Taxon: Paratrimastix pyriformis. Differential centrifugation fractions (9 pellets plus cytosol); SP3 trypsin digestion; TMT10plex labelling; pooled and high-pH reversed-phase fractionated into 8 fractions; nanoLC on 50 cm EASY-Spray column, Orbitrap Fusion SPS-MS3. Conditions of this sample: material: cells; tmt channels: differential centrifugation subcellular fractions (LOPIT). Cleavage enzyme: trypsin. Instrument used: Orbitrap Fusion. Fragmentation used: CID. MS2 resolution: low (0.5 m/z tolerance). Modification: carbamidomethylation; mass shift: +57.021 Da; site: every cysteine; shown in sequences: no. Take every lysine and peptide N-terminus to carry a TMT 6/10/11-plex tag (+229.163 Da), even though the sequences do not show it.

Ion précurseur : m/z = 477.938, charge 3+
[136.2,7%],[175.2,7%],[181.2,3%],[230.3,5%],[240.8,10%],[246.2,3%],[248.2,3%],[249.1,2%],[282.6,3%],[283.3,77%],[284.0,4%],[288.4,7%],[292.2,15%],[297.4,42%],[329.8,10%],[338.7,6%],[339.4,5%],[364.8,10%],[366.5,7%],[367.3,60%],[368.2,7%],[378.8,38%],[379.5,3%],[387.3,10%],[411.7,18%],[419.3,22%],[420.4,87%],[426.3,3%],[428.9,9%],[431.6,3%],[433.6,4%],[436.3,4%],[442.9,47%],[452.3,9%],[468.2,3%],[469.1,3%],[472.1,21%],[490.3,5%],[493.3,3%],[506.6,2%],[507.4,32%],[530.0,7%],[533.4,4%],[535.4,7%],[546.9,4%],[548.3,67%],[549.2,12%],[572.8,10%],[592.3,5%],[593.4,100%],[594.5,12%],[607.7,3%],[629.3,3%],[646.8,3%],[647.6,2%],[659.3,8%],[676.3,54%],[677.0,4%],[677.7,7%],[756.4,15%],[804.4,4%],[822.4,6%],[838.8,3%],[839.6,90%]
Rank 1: HLIYQEMLR
Confidence: 99%
Runners-up: none
PTMs: only the fixed ones
Elemental formula: C62[13C]4H107N16[15N]O16S
Theoretical neutral mass: 1430.7907 Da
Explained intensity: 74%
Bond coverage: 8 of 8
Protein's organism: Paratrimastix pyriformis
Peaks accounted for: 175.2: y1, 419.3: y3, 548.3: y4, 676.3: y5, 338.7: y5^2, 839.6: y6, 420.4: y6^2, 533.4: y8^2, 367.3: b1, 240.8: b2^2, 593.4: b3, 297.4: b3^2, 756.4: b4, 378.8: b4^2, 442.9: b5^2, 507.4: b6^2, 572.8: b7^2, 629.3: b8^2, 659.3: y5-NH3, 329.8: y5-H2O^2, 452.3: a2, 472.1: prec-H2O^3, 368.2: b1+i, 549.2: y4+i, 594.5: b3+i